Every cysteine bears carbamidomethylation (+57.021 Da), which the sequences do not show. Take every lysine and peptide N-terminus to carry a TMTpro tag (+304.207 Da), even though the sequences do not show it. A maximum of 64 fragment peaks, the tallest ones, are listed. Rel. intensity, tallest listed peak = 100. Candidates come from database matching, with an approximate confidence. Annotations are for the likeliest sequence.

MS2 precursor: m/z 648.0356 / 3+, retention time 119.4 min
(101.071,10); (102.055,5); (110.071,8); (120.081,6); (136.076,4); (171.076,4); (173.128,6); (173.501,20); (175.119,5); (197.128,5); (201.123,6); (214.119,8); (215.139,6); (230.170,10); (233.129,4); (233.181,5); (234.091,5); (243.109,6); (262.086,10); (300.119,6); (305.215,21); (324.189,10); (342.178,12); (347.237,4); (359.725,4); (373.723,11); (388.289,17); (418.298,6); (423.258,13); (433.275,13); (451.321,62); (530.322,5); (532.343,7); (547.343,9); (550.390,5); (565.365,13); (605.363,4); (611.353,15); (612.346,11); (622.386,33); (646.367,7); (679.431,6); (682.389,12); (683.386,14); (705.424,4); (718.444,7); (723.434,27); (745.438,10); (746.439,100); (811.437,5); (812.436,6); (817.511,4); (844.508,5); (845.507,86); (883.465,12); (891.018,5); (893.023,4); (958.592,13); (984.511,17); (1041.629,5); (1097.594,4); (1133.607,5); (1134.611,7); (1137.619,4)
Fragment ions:
- imm. Q, 101.071
- internal-IT-18, 197.128
- internal-IT, 215.139
- internal-TC-28, 234.091
- internal-TC, 262.086
- cleaved tag, 305.215
- b(1), 433.275
- y(1), 451.321
- b(2), 532.343
- y(2), 565.365
- y(3)-17, 605.363
- y(3), 622.386
- y(4)-18, 705.424
- a(4), 718.444
- y(4), 723.434
- b(4), 746.439
- a(5), 817.511
- b(5), 845.507
- y(5), 883.465
- b(6), 958.592
- y(6), 984.511
- b(7)-18, 1041.629
- y(7), 1097.594
Best hit: QVDVVITCTGNK
P(correct): 0.99
Modifications: only the fixed ones
Elemental formula: C71[13C]14H146N18[15N]4O26S
Calculated monoisotopic mass: 1941.0850 Da
Backbone bonds with an ion: 10 of 11
From protein: S-adenosylhomocysteine hydrolase-like protein 1 (Ahcyl1, Q80SW1)
Location: 366-377
Species: Mus musculus
Precursor neutral mass: 1941.085 Da

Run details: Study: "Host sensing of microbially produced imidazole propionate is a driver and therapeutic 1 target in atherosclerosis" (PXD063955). Sampled organism(s): Mus musculus. The digesting enzyme was trypsin. MS instrument: Orbitrap Fusion | fragmentation: HCD.